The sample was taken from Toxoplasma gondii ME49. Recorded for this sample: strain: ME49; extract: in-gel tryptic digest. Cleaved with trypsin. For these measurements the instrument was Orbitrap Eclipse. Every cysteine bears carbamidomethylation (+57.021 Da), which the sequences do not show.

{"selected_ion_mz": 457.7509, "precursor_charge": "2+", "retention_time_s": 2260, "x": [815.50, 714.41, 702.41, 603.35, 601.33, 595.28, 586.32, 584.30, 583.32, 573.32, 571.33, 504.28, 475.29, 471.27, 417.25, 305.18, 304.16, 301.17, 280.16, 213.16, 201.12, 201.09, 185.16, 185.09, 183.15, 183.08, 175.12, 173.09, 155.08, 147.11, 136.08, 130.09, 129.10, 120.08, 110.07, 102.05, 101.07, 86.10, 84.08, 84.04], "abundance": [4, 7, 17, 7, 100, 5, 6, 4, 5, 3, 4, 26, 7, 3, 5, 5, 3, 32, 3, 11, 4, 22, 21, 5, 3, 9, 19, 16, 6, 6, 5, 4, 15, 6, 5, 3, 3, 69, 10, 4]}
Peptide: EALPSIER
Probability correct: 99%
PTMs: none
Theoretical neutral mass: 913.4869 Da
Order not fixed by the main ion series: E1-A2
Matched peaks: 84.04 [E-H2O immonium], 86.10 [L/I immonium], 102.05 [a1], 173.09 [a2], 175.12 [y1], 183.08 [b2-H2O], 185.09 [int(PS)], 201.09 [b2], 201.12 [int(SI)], 301.17 [y5^2+], 304.16 [y2], 417.25 [y3], 504.28 [y4], 583.32 [y5-H2O], 584.30 [y5-NH3], 601.33 [y5], 714.41 [y6]